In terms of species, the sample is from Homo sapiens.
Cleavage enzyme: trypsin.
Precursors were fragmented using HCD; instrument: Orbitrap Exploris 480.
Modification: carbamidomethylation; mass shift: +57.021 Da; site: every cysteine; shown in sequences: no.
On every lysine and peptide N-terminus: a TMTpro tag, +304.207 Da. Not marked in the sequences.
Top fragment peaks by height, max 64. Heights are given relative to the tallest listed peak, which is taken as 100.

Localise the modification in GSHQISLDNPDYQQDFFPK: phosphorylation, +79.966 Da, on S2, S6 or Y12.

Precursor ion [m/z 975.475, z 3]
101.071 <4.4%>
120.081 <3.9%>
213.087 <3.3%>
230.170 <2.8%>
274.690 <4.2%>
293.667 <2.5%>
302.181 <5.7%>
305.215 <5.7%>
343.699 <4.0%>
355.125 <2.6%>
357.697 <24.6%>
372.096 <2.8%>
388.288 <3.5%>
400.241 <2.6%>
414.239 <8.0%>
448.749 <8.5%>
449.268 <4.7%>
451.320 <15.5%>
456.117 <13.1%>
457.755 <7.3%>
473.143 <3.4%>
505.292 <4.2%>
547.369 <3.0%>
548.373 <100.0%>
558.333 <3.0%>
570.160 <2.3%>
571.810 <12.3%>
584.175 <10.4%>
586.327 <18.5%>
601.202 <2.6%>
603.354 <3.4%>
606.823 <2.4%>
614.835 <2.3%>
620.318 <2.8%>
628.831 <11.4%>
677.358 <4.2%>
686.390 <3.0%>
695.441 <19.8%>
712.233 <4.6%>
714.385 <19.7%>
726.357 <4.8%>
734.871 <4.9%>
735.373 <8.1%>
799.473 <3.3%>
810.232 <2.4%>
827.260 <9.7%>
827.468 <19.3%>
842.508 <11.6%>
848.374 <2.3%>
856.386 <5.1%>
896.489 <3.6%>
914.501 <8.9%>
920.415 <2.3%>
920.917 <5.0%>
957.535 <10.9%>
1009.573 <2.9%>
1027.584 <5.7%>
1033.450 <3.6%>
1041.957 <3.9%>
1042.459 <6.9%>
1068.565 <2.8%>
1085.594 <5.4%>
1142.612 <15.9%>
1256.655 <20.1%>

The location is Y12: GSHQISLDNPDY(+79.97)QQDFFPK. Placement on Y12 fits b8++ at 571.810, b8 at 1142.612 and b9 at 1256.655; placement on S6 does not. Compatible with b4++ at 357.697, b4 at 714.385 and b9 at 1256.655: Y12. Not compatible: S2.

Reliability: 0.99
Annotated peaks: y1 451.320 | y2 548.373 | y2++ 274.690 | y3 695.441 | y4 842.508 | y5 957.535 | y6 1085.594 | b2 449.268 | b3 586.327 | b3++ 293.667 | b4 714.385 | b4++ 357.697 | b5 827.468 | b5++ 414.239 | b6 914.501 | b6++ 457.755 | b7 1027.584 | b8 1142.612 | b8++ 571.810 | b9 1256.655 | b9++ 628.831 | b10++ 677.358 | b11++ 734.871 | b12++ 856.386 | b13++ 920.415 | b15++ 1041.957 | y6-NH3 1068.565 | b6-H2O 896.489 | b6-H2O++ 448.749 | b7-H2O 1009.573 | b7-H2O++ 505.292 | b9-NH3++ 620.318 | b11-NH3++ 726.357 | b15-NH3++ 1033.450 | a3 558.333 | a4 686.390 | a5 799.473 | internal PD 213.087 | internal Y(+79.97)Q 372.096 | internal PDY(+79.97) 456.117 | internal NPDY(+79.97) 570.160 | internal PDY(+79.97)Q 584.175 | internal PDY(+79.97)QQ 712.233 | internal PDY(+79.97)QQD 827.260 | imm. Q 101.071 | imm. F 120.081 | intact tag 305.215 | b11++ M+1 735.373 | b13++ M+1 920.917 | b15++ M+1 1042.459